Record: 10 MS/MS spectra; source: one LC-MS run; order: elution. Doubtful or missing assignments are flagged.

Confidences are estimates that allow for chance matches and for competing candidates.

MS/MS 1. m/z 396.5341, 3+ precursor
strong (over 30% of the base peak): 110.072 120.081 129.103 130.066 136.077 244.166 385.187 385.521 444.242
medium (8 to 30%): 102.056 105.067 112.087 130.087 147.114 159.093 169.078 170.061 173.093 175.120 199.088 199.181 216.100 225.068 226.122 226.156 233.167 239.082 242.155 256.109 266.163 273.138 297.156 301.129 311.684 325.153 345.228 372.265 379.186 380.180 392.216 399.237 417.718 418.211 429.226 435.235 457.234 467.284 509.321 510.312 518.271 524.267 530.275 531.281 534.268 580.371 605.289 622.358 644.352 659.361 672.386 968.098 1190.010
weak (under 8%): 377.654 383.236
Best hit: unknown

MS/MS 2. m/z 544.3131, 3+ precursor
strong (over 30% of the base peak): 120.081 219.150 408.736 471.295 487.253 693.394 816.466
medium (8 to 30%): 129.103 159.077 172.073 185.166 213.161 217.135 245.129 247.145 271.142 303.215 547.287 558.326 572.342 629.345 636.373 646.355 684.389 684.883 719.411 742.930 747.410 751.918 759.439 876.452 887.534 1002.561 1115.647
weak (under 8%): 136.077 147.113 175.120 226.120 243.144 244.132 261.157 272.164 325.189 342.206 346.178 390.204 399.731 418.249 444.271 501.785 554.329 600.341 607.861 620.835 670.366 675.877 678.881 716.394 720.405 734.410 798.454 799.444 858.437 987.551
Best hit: no reliable match
Some peaks fit a peptide that may have been co-isolated: FVNGVLDKLVEDRK, charge 3, m/z 544.65; its peaks: y1 147.113, b2 247.145, y2 303.215, y4 547.287, y5 646.355, y6 759.439, y7 887.534, y8 1002.561, y9 1115.647

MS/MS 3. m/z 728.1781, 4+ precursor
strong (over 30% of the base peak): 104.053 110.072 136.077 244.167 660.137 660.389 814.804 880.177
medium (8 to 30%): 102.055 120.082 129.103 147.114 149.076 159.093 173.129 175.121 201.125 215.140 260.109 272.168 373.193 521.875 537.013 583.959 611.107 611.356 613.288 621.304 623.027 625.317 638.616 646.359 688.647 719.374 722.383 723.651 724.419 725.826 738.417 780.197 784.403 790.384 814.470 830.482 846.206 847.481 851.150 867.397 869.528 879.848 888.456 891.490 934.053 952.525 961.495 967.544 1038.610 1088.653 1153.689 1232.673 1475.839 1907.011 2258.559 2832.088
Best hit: none found

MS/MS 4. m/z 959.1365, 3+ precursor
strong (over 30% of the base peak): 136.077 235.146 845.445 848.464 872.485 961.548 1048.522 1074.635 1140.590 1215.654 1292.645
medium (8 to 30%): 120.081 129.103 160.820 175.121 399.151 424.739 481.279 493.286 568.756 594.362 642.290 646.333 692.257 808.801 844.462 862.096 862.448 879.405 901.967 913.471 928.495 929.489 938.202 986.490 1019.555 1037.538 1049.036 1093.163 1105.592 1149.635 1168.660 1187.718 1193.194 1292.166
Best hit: none found
Some peaks fit a peptide that may have been co-isolated: TDGAM[Oxidation]AEFVKVPVTNLLLLPDKVSFR, charge 3, m/z 959.53; its peaks: b7 692.257, y7 848.464, y8 961.548, y9 1074.635, y10 1187.718

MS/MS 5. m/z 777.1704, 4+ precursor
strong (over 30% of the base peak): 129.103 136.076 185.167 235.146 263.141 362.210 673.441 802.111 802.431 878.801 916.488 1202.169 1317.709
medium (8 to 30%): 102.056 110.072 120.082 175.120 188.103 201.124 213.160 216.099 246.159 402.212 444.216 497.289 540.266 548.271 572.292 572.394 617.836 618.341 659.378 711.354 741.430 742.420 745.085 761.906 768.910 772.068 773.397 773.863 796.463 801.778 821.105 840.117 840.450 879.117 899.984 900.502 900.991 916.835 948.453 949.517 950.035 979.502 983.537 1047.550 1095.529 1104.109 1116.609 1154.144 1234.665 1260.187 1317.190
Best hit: NTLDLSMVPALHELSHLPVIVDPSHGTGR (confidence 0.60)
Fragment ions:
* 175.120 = y1 +R
* 711.354 = y7
* 1234.665 = y12
* 617.836 = y12²⁺
* 1116.609 = y21²⁺
* 216.099 = b2 +NT
* 444.216 = b4 +LD
* 540.266 = b5-NH3
* 188.103 = a2
* 102.056 = imm(E)
* 110.072 = imm(H)
* 618.341 = y12²⁺ M+1

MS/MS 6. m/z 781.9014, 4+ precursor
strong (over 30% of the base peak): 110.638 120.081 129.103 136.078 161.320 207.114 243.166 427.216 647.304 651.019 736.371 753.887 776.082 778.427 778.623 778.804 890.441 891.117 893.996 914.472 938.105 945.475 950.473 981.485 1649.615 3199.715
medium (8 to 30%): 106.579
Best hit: unknown

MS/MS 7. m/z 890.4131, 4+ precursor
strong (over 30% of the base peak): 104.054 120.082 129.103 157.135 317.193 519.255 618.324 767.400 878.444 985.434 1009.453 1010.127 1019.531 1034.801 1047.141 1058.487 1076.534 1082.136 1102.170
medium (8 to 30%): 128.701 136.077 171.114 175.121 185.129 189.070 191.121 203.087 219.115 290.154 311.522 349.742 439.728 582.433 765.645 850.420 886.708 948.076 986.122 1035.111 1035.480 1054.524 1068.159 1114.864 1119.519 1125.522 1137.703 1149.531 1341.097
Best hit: no confident match

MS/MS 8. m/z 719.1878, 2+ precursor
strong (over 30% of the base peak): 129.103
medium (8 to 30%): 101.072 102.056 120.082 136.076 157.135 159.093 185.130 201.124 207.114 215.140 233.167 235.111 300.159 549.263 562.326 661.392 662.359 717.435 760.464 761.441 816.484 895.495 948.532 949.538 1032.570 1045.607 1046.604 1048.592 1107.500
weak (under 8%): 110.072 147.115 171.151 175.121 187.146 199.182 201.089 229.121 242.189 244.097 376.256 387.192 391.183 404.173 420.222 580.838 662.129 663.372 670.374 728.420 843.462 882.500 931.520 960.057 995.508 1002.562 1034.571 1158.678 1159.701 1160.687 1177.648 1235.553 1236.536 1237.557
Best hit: not identified

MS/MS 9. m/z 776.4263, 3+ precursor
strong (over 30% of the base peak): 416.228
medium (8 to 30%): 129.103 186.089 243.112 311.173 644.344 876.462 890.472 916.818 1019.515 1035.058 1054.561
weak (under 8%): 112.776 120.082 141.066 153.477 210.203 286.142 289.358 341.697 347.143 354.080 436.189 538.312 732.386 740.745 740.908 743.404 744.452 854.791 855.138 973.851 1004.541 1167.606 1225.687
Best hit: unassigned

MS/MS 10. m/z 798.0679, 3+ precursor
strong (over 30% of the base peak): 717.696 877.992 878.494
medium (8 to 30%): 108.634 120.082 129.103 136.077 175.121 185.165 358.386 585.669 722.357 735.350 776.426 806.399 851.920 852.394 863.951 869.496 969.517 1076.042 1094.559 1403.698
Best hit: unidentified

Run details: Material from Acididesulfobacillus acetoxydans was analysed. Sample details: strain: DSM 29876; material: cells; medium: anoxic basal medium with glycerol and yeast extract; time: mid-exponential phase; treatment: nitrate as electron acceptor (20 mM nitrate). The enzyme used for digestion was trypsin. Fragment spectra were generated by HCD and measured on Orbitrap Exploris 480.